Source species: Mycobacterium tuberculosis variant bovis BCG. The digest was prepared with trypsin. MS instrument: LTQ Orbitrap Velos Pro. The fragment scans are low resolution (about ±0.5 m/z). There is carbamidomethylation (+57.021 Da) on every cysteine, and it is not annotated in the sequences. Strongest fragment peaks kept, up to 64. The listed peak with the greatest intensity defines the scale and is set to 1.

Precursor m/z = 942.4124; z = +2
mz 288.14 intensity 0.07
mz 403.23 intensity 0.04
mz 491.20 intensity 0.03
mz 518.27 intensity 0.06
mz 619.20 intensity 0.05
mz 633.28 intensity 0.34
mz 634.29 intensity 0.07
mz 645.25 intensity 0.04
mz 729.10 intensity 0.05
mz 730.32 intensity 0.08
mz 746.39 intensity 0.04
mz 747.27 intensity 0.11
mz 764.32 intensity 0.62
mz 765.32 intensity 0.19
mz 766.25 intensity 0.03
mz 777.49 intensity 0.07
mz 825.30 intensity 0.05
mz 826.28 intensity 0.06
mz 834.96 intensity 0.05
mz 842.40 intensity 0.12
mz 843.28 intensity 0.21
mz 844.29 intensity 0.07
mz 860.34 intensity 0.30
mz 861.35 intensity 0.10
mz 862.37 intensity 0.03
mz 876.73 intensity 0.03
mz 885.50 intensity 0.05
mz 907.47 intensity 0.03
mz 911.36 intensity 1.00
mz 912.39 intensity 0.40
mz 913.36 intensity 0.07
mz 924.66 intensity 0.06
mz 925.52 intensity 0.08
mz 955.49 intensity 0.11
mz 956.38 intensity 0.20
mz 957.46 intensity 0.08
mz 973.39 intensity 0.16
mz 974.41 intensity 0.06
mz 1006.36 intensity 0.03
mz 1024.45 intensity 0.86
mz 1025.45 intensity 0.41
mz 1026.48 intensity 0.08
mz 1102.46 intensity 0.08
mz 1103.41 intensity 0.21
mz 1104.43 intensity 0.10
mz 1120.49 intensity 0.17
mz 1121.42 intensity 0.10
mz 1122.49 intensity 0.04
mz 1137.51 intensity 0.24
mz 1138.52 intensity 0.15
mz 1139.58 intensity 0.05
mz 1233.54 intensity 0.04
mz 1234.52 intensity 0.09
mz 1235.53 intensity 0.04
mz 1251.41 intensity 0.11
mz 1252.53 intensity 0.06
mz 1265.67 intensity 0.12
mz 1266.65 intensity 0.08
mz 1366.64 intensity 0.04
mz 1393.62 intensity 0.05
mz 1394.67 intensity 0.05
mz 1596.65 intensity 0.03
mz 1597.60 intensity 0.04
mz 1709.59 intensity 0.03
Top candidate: NTDCQQILFMDDDIR 0.99
PTMs: only the fixed ones
Calculated mass: 1882.8189 Da
Matched intensity: 92%
Cleavages seen: 14 of 14
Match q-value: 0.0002
Peak identities:
| m/z | ion |
|---|---|
| 288.14 | y2 |
| 403.23 | y3 |
| 491.20 | b4 |
| 518.27 | y4 |
| 619.20 | b5 |
| 633.28 | y5 |
| 634.29 | y5+i |
| 729.10 | b6-H2O |
| 730.32 | b6-NH3 |
| 746.39 | y6-H2O |
| 747.27 | b6 |
| 764.32 | y6 |
| 765.32 | y6+i |
| 777.49 | y12^2 |
| 834.96 | y13^2 |
| 842.40 | b7-H2O |
| 843.28 | b7-NH3 |
| 844.29 | b7-NH3+i |
| 860.34 | b7 |
| 861.35 | b7+i |
| 885.50 | y14^2 |
| 911.36 | y7 |
| 912.39 | y7+i |
| 955.49 | b8-H2O |
| 956.38 | b8-NH3 |
| 957.46 | b8-NH3+i |
| 973.39 | b8 |
| 974.41 | b8+i |
| 1006.36 | y8-H2O |
| 1024.45 | y8 |
| 1025.45 | y8+i |
| 1102.46 | b9-H2O |
| 1103.41 | b9-NH3 |
| 1104.43 | b9-NH3+i |
| 1120.49 | b9 |
| 1121.42 | b9+i |
| 1137.51 | y9 |
| 1138.52 | y9+i |
| 1233.54 | b10-H2O |
| 1234.52 | b10-NH3 |
| 1235.53 | b10-NH3+i |
| 1251.41 | b10 |
| 1252.53 | b10+i |
| 1265.67 | y10 |
| 1266.65 | y10+i |
| 1366.64 | b11 |
| 1393.62 | y11 |
| 1394.67 | y11+i |
| 1596.65 | b13 |
| 1709.59 | b14 |